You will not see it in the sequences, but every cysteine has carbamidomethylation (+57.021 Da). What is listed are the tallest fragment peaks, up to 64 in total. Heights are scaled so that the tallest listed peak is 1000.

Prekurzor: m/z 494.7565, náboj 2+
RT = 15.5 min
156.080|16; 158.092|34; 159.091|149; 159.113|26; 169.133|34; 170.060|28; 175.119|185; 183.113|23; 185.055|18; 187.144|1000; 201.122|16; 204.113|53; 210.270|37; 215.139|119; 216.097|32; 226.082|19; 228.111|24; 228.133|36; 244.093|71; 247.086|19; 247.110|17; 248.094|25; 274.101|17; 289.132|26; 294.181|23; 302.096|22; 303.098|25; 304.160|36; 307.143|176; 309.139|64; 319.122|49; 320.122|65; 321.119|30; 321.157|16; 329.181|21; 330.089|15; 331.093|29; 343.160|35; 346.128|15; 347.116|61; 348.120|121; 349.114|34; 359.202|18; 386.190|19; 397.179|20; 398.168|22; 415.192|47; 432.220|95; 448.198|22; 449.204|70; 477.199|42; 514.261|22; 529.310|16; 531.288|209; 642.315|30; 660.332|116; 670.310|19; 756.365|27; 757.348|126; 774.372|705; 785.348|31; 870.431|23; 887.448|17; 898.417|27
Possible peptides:
1. TLNEVQER: 99%
Formula: C40H69N13O16
Precursor mass error: -0.1 ppm
Intensity explained: 65%
Bonds covered: 6 of 7
Precursor neutral mass: 987.498 Da
Order not shown by the fragments: T1-L2
Fragment ions: 175.119 (y1), 304.160 (y2), 432.220 (y3), 531.288 (y4), 660.332 (y5), 774.372 (y6), 215.139 (b2), 329.181 (b3), 158.092 (y1-NH3), 415.192 (y3-NH3), 514.261 (y4-NH3), 642.315 (y5-H2O), 756.365 (y6-H2O), 757.348 (y6-NH3), 870.431 (y7-NH3), 187.144 (a2), 216.097 (int(NE-CO)), 226.082 (int(NE-H2O)), 228.133 (int(LN)), 244.093 (int(NE)), 343.160 (int(NEV))

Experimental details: Descriptive proteome of circulating hemocytes from the Lake Baikal endemic amphipod Eulimnogammarus verrucosus, to catalogue hemocyte proteins including immune-related ones. Two protein extracts were prepared, one with and one without SDS to improve membrane protein recovery, each measured in three technical replicates. Recorded for this sample: organism: Eulimnogammarus verrucosus; material: hemocytes. Digestion of the proteins employed trypsin. The mass spectrometer used for acquisition was Q Exactive.